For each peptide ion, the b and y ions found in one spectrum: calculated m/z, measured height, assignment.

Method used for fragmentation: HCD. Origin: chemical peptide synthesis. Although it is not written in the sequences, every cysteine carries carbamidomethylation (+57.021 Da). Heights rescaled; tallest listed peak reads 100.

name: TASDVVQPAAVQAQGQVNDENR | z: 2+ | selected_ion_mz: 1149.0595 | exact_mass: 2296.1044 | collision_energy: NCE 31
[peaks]
173.092, 11 b2
175.119, 6 y1
260.124, 4 b3
289.162, 11 y2
375.151, 34 b4
418.204, 19 y3
474.219, 45 b5
533.231, 8 y4
573.288, 23 b6
647.274, 18 y5
701.346, 12 b7
746.343, 11 y6
798.399, 1 b8
798.890, 9 y15++
862.919, 2 y16++
869.436, 2 b9
874.401, 3 y7
931.423, 23 y8
940.473, 4 b10
1039.542, 2 b11
1059.481, 11 y9
1130.518, 21 y10
1258.577, 25 y11
1357.646, 19 y12
1428.683, 13 y13
1499.720, 6 y14
1596.772, 100 y15
1724.831, 13 y16
1823.899, 5 y17
//

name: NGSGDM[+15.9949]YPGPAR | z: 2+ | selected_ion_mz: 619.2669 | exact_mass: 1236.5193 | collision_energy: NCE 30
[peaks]
172.072, 11 b2
175.119, 6 y1
259.104, 5 b3
343.209, 5 y3
400.230, 11 y4
431.152, 1 b5
490.219, 1 y9++
497.283, 100 y5
533.735, 4 y10++
562.245, 2 y11++
660.346, 21 y6
807.382, 11 y7
922.409, 6 y8
979.430, 22 y9
1066.462, 8 y10
1123.484, 2 y11
//

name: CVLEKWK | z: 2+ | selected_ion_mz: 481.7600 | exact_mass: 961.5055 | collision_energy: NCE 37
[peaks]
147.113, 100 y1
260.106, 66 b2
333.192, 98 y2
373.190, 21 b3
461.287, 38 y3
590.330, 35 y4
703.414, 94 y5
//

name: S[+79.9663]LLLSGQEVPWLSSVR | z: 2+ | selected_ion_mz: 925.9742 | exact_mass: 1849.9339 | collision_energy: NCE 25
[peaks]
175.119, 6 y1
281.090, 4 b2
394.174, 37 b3
448.251, 13 y4
507.258, 6 b4
561.336, 5 y5
729.391, 7 y13++
785.933, 7 y14++
844.468, 100 y7
943.536, 18 y8
1007.481, 9 b9
1072.579, 14 y9
1200.637, 5 y10
1257.659, 25 y11
1344.691, 43 y12
1457.775, 12 y13
//

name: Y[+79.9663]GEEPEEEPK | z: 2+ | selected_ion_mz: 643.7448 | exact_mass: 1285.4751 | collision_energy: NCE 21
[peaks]
244.166, 17 y2
301.058, 24 b2
364.677, 1 y6++
373.208, 7 y3
430.101, 18 b3
493.719, 3 y8++
502.251, 4 y4
522.230, 1 y9++
559.144, 44 b4
631.293, 3 y5
656.196, 1 b5
728.346, 100 y6
785.239, 3 b6
857.389, 27 y7
914.282, 6 b7
986.431, 3 y8
1043.324, 13 b8
//

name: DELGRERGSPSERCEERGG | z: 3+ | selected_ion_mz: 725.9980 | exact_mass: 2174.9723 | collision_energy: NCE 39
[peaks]
133.061, 22 y2
245.077, 82 b2
289.162, 49 y3
418.204, 100 y4
432.193, 51 y7++
457.228, 10 b8++
496.714, 10 y8++
547.247, 29 y5
571.283, 27 b5
588.757, 33 y10++
632.273, 12 y11++
657.308, 43 b12++
660.784, 45 y12++
700.326, 73 b6
707.278, 57 y6
735.358, 16 b13++
738.834, 16 y13++
803.355, 12 y14++
863.379, 12 y7
879.895, 12 b15++
944.416, 14 b16++
//

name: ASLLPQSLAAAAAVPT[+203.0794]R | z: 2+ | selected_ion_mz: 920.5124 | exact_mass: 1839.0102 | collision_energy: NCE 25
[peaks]
175.119, 2 y1
272.160, 100 b3
385.245, 86 b4
482.297, 5 b5
610.356, 8 b6
697.388, 8 b7
728.394, 48 y13++
784.936, 6 y14++
810.472, 19 b8
881.509, 12 b9
952.546, 9 b10
1023.583, 10 b11
1094.620, 8 b12
1165.658, 12 b13
1230.669, 5 y11
1264.726, 20 b14
1455.780, 54 y13
//

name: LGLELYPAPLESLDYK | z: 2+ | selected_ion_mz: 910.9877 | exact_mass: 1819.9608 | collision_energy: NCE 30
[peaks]
147.113, 2 y1
171.113, 17 b2
284.197, 20 b3
310.176, 11 y2
413.239, 53 b4
425.203, 5 y3
482.753, 3 y8++
526.324, 15 b5
538.287, 4 y4
566.798, 3 y10++
625.319, 16 y5
648.330, 2 y11++
689.387, 8 b6
754.362, 7 y6
867.446, 1 y7
964.499, 34 y8
1035.536, 7 y9
1132.589, 100 y10
1295.652, 21 y11
1408.736, 5 y12
//

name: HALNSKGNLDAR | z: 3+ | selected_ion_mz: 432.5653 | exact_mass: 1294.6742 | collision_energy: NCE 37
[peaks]
175.119, 35 y1
209.103, 79 b2
246.156, 92 y2
322.187, 15 b3
354.693, 3 b7++
361.183, 29 y3
387.217, 5 y7++
411.714, 2 b8++
430.733, 5 y8++
436.230, 15 b4
474.267, 21 y4
487.754, 4 y9++
523.262, 9 b5
544.296, 2 y10++
579.815, 2 y11++
588.310, 19 y5
645.331, 100 y6
708.379, 2 b7
773.426, 10 y7
860.458, 10 y8
974.501, 6 y9
//